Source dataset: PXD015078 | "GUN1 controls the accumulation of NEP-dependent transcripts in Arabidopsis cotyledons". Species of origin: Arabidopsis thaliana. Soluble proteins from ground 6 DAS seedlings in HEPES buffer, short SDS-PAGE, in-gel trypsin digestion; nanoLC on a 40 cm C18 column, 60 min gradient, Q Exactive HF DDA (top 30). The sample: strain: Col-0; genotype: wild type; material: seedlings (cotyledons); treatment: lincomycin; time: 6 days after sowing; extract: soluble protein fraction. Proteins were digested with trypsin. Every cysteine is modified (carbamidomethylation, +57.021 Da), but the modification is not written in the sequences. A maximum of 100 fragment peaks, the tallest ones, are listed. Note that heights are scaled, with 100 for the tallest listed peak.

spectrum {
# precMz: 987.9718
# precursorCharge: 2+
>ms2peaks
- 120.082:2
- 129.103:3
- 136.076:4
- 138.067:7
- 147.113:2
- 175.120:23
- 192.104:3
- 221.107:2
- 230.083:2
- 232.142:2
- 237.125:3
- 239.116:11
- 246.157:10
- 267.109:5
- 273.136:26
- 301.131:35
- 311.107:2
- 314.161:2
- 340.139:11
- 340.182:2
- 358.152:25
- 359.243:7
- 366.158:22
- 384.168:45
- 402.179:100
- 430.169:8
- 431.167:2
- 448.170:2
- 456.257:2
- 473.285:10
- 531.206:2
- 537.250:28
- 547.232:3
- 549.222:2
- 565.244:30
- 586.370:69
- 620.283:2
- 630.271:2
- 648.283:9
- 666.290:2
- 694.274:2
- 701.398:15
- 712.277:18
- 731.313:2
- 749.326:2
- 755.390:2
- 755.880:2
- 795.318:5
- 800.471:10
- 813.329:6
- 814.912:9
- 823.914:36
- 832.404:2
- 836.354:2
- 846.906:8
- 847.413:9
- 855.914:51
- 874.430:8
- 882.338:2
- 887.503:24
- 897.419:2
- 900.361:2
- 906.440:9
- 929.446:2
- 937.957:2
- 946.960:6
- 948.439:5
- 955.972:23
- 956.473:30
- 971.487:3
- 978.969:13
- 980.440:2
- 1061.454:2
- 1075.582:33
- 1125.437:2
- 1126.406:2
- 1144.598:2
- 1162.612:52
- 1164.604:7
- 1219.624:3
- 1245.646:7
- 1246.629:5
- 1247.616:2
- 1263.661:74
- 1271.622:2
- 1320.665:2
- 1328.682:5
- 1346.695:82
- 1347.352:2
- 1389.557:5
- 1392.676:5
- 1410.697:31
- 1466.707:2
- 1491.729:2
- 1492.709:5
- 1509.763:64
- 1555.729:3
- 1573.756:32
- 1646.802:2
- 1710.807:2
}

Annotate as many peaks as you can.
175.120 y1, 246.157 y2, 359.243 y3, 473.285 y4, 586.370 y5, 701.398 y6, 800.471 y7, 887.503 y8, 1075.582 y10, 1162.612 y11, 1263.661 y12, 1410.697 y13, 1573.756 y14, 1710.807 y15, 855.914 y15 2+, 906.440 y16 2+, 402.179 b3, 565.244 b4, 712.277 b5, 813.329 b6, 900.361 b7, 456.257 y4-NH3, 1144.598 y11-H2O, 1245.646 y12-H2O, 1246.629 y12-NH3, 1346.695 y13-CH4SO, 1392.676 y13-H2O, 1509.763 y14-CH4SO, 823.914 y15-CH4SO 2+, 846.906 y15-H2O 2+, 384.168 b3-H2O, 547.232 b4-H2O, 648.283 b5-CH4SO, 694.274 b5-H2O, 749.326 b6-CH4SO, 795.318 b6-H2O, 237.125 a2, 537.250 a4, 955.972 parent-CH4SO 2+, 978.969 parent-H2O 2+, 239.116 internal TH, 273.136 internal HY-CO, 301.131 internal HY, 311.107 internal YM(ox), 448.170 internal HYM(ox), 136.076 immonium Y, 847.413 y15-H2O 2+ isotope, 956.473 parent-CH4SO 2+ isotope

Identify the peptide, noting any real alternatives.
YTHYM(ox)TSSTSVDLNLAR
Match confidence: very high, 99%
Competing matches: none

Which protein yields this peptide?
Phosphoenolpyruvate carboxykinase (ATP) 1 (PCK1, Q9T074), residues 302 to 318 (not unique: other genes encoding it, 3).